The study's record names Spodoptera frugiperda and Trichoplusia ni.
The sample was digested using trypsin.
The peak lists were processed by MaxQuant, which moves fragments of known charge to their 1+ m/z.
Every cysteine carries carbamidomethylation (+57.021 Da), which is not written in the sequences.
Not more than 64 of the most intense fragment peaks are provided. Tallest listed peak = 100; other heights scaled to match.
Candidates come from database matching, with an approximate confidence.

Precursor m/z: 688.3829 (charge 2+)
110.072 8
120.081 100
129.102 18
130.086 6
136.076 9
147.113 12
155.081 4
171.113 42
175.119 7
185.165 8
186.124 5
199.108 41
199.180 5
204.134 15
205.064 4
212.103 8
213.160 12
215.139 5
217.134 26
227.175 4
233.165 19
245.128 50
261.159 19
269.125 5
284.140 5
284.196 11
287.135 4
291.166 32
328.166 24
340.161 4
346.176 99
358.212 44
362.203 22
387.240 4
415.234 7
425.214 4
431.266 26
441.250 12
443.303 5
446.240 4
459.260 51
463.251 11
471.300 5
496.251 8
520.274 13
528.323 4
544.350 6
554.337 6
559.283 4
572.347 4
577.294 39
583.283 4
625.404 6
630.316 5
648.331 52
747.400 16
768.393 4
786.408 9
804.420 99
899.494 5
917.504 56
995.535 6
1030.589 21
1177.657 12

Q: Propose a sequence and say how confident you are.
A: TPFLIGVAGGTASGK - confident

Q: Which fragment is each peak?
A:
m/z 120.081: Imm-F
m/z 129.102: y1-H2O
m/z 130.086: y1-NH3
m/z 147.113: y1
m/z 171.113: a2
m/z 186.124: y2-H2O
m/z 199.108: b2
m/z 199.180: int LI-CO
m/z 204.134: y2
m/z 217.134: int PF-CO
m/z 227.175: int LI
m/z 233.165: int FL-CO
m/z 245.128: int PF
m/z 261.159: int FL
m/z 284.196: int LIG
m/z 287.135: int AGGT
m/z 291.166: y3
m/z 328.166: b3-H2O
m/z 346.176: b3
m/z 358.212: int PFL
m/z 362.203: y4
m/z 431.266: a4
m/z 441.250: b4-H2O
m/z 459.260: b4
m/z 463.251: y5
m/z 520.274: y6
m/z 544.350: a5
m/z 554.337: b5-H2O
m/z 559.283: y7-H2O
m/z 572.347: b5
m/z 577.294: y7
m/z 630.316: y8-H2O
m/z 648.331: y8
m/z 747.400: y9
m/z 786.408: y10-H2O
m/z 804.420: y10
m/z 899.494: y11-H2O
m/z 917.504: y11
m/z 1030.589: y12
m/z 1177.657: y13